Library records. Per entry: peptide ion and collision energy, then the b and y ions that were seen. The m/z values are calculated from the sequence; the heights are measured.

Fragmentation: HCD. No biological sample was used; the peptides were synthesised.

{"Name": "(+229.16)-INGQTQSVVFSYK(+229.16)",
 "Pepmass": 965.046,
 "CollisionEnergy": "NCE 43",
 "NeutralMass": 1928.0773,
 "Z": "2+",
 "productMz": [343.254, 376.276, 457.297, 514.319, 539.339, 626.371, 642.377, 644.361, 743.425, 773.440, 871.484, 872.508, 958.516, 971.576, 1057.584, 1058.608, 1156.652, 1186.667, 1287.715, 1303.721],
 "h": [99, 100, 66, 44, 52, 60, 71, 1, 35, 51, 39, 40, 52, 7, 24, 17, 13, 4, 3, 3],
 "annotation": ["b1", "y1", "b2", "b3", "y2", "y3", "b4", "y9 2+", "b5", "y4", "b6", "y5", "b7", "y6", "b8", "y7", "b9", "y8", "y9", "b10"]}

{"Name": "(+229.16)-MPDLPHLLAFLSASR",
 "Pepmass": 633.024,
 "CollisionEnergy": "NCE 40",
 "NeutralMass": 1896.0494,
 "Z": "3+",
 "productMz": [175.119, 262.151, 361.211, 420.220, 460.747, 517.289, 533.304, 573.290, 573.831, 609.349, 680.373, 686.374, 751.410, 783.427, 864.494, 920.486, 977.578, 1114.637, 1211.690],
 "h": [10, 2, 20, 6, 26, 7, 7, 87, 2, 2, 13, 100, 26, 7, 34, 2, 20, 6, 3],
 "annotation": ["y1", "y2", "b1", "y4", "b6 2+", "b7 2+", "y5", "b3", "b8 2+", "b9 2+", "y6", "b4", "y7", "b5", "y8", "b6", "y9", "y10", "y11"]}

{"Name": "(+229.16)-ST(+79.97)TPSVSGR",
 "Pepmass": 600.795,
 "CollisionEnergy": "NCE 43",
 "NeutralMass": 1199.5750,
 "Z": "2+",
 "productMz": [175.119, 232.140, 317.202, 319.172, 418.241, 498.216, 602.326, 703.373],
 "h": [100, 15, 29, 20, 19, 8, 73, 57],
 "annotation": ["y1", "y2", "b1", "y3", "y4", "b2", "y6", "y7"]}

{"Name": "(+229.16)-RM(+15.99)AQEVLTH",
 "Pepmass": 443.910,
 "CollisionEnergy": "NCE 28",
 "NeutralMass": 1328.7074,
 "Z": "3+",
 "productMz": [156.077, 257.124, 267.157, 366.705, 370.208, 431.226, 469.277, 480.760, 537.302, 587.826, 598.320, 732.402, 861.445, 960.513],
 "h": [100, 12, 1, 2, 4, 17, 3, 18, 30, 33, 4, 4, 2, 3],
 "annotation": ["y1", "y2", "b2 2+", "b4 2+", "y3", "b5 2+", "y4", "b6 2+", "b7 2+", "b8 2+", "y5", "b4", "b5", "b6"]}

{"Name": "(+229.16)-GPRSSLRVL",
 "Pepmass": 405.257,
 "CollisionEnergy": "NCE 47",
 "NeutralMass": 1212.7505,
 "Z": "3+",
 "productMz": [132.102, 231.170, 270.676, 287.192, 314.192, 357.708, 384.244, 387.271, 500.355, 587.388, 627.378, 674.420, 714.410, 827.494],
 "h": [9, 7, 15, 100, 5, 20, 2, 11, 6, 7, 2, 10, 2, 2],
 "annotation": ["y1", "y2", "b3 2+", "b1", "b4 2+", "b5 2+", "b2", "y3", "y4", "y5", "b4", "y6", "b5", "b6"]}

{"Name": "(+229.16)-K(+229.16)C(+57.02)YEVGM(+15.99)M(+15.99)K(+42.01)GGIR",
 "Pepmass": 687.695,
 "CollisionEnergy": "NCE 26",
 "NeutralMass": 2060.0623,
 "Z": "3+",
 "productMz": [175.119, 288.203, 294.218, 345.224, 374.233, 402.246, 455.765, 462.225, 511.760, 520.286, 569.820, 572.352, 587.428, 598.331, 671.849, 719.387, 745.366, 830.419, 887.441, 923.444, 943.983, 1022.512, 1039.565],
 "h": [30, 4, 15, 4, 18, 12, 25, 3, 2, 100, 67, 9, 4, 28, 10, 4, 3, 2, 4, 9, 5, 3, 3],
 "annotation": ["y1", "y2", "b1 2+", "y3", "b2 2+", "y4", "b3 2+", "y8 2+", "y9 2+", "b4 2+", "b5 2+", "y5", "b1", "b6 2+", "b7 2+", "y6", "b8 2+", "b9 2+", "b11 2+", "y8", "b12 2+", "y9", "b4"]}

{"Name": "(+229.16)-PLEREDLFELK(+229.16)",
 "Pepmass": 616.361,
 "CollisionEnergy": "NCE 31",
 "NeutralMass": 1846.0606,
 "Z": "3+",
 "productMz": [363.229, 376.276, 383.239, 427.750, 440.307, 485.264, 489.360, 541.806, 569.350, 615.340, 618.402, 639.866, 679.861, 736.403, 760.930, 765.471, 878.555, 969.520, 993.582, 1082.604, 1122.624, 1229.673, 1358.715],
 "h": [6, 22, 1, 4, 4, 100, 27, 10, 8, 7, 18, 8, 20, 5, 3, 16, 39, 2, 3, 2, 2, 1, 2],
 "annotation": ["b4 2+", "y1", "y4 2+", "b5 2+", "b2", "b6 2+", "y2", "b7 2+", "b3", "b8 2+", "y3", "y8 2+", "b9 2+", "b10 2+", "y10 2+", "y4", "y5", "b6", "y6", "b7", "y7", "b8", "b9"]}